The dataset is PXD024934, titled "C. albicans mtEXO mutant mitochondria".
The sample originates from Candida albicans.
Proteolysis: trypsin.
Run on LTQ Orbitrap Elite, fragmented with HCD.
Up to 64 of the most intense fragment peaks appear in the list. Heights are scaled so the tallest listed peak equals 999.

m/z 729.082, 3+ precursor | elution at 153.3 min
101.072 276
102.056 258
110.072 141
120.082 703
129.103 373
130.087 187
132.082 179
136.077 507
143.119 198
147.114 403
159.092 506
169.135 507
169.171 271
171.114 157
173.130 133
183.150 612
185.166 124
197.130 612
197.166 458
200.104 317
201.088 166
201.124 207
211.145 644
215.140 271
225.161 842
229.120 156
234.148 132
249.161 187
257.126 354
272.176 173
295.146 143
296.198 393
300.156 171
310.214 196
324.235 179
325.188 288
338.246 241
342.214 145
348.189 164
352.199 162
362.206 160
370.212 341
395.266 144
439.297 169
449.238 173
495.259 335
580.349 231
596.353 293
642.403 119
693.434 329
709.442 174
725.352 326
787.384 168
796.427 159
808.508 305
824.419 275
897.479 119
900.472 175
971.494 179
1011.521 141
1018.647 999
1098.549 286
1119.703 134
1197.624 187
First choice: QAGIPIIPVVVSNTSTIFNSK (high)
Modifications: none
Monoisotopic mass: 2184.2154 Da
Bonds covered: 14 of 20
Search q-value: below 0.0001
From protein: 1-acyl-sn-glycerol-3-phosphate acyltransferase (SLC1, Q5AEL8)
Protein positions: 184-204
Order not shown by the fragments: Q1-A2, P5-I6, P8-V10, S15-I17
Fragment annotation:
y1 147.114
y2 234.148
y3 348.189
y4 495.259
y7 796.427
y8 897.479
y8²⁺ 449.238
y9 1011.521
y10 1098.549
y11 1197.624
b2 200.104
b3 257.126
b4 370.212
b6 580.349
b7 693.434
y1-H2O 129.103
y1-NH3 130.087
b4-H2O 352.199
a1 101.072
a4 342.214
int(PVV) 296.198
int(IPV) 310.214
int(PVVV) 395.266
imm. F 120.082